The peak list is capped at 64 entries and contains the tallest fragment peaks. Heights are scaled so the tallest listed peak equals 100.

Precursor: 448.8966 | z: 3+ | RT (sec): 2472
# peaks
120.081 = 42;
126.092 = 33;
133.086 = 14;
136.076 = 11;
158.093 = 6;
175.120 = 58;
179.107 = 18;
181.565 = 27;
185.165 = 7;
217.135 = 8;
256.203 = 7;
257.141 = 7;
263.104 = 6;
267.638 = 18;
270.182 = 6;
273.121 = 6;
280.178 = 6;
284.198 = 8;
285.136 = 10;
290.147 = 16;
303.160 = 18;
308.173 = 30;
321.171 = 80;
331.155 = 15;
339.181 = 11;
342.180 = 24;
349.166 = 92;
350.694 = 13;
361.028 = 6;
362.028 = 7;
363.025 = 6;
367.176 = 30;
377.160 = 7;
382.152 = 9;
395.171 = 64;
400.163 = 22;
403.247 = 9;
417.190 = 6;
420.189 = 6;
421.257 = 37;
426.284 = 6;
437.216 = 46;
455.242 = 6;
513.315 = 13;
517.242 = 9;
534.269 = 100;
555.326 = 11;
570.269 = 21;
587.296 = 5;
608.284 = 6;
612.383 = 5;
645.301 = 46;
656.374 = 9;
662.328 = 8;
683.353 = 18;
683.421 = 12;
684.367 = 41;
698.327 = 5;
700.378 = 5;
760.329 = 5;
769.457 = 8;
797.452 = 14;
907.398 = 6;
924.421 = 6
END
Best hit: LK[Acetyl]HFDQPFDR
Confidence: 0.80
Could also be: [Acetyl]-LKHFDQPFDR (0.20)
The peaks do not settle the modification site.
Observed mass: 1343.668 Da
Ions assigned, taking the likeliest candidate:
175.120 y1
290.147 y2
437.216 y3
534.269 y4
267.638 y4(2+)
662.328 y5
924.421 y7
284.198 b2
421.257 b3
683.353 b5
342.180 b5(2+)
158.093 y1-NH3
273.121 y2-NH3
420.189 y3-NH3
517.242 y4-NH3
645.301 y5-NH3
760.329 y6-NH3
907.398 y7-NH3
403.247 b3-H2O
256.203 a2
400.163 int. HFD
455.242 int. K[Acetyl]HF
570.269 int. K[Acetyl]HFD
120.081 F immonium
126.092 K(ac)-NH3 immonium

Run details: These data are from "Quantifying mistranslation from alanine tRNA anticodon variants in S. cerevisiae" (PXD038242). Sample origin: Saccharomyces cerevisiae. The sample was digested using trypsin. Tandem mass spectra were obtained on Orbitrap Eclipse by means of HCD fragmentation.